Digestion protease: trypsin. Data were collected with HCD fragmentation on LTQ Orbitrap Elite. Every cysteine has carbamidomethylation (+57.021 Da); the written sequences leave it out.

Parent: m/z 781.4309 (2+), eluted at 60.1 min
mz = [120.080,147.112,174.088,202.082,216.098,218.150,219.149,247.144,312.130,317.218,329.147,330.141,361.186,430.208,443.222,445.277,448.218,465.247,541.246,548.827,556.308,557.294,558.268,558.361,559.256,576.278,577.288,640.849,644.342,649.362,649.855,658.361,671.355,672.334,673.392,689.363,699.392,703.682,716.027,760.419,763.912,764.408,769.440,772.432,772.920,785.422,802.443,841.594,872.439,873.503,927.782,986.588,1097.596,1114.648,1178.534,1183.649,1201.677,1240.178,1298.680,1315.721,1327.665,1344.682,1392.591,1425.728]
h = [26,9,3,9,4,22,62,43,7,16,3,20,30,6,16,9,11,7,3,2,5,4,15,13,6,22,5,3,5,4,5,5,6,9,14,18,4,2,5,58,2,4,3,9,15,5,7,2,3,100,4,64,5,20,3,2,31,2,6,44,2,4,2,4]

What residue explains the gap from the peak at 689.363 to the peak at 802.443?
The difference is 113.080, which corresponds to leucine or isoleucine (L/I), residue mass 113.084.

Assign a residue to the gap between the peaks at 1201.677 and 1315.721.
The separation is 114.044, consistent with asparagine (N) at residue mass 114.043.

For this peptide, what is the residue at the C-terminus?
The residue is lysine (K).

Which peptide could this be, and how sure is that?
FVNSQILSDLQVAK [0.99]

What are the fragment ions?
147.112  y1
218.150  y2
317.218  y3
445.277  y4
558.361  y5
673.392  y6
760.419  y7
873.503  y8
986.588  y9
1114.648  y10
1201.677  y11
1315.721  y12
658.361  y12++
247.144  b2
361.186  b3
448.218  b4
576.278  b5
689.363  b6
802.443  b7
548.827  y10-H2O++
649.362  y12-H2O++
649.855  y12-NH3++
430.208  b4-H2O
558.268  b5-H2O
671.355  b6-H2O
672.334  b6-NH3
785.422  b7-NH3
219.149  a2
772.432  precursor-H2O++
772.920  precursor-NH3++
174.088  int. NS-CO
202.082  int. NS
216.098  int. SQ
312.130  int. NSQ-H2O
330.141  int. NSQ
443.222  int. NSQI
120.080  Imm-F

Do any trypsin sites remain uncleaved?
No, none.

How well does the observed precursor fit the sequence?
Calculated m/z 781.4329 implies an error of -2.5 ppm.

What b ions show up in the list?
b2, b3, b4, b5, b6 and b7.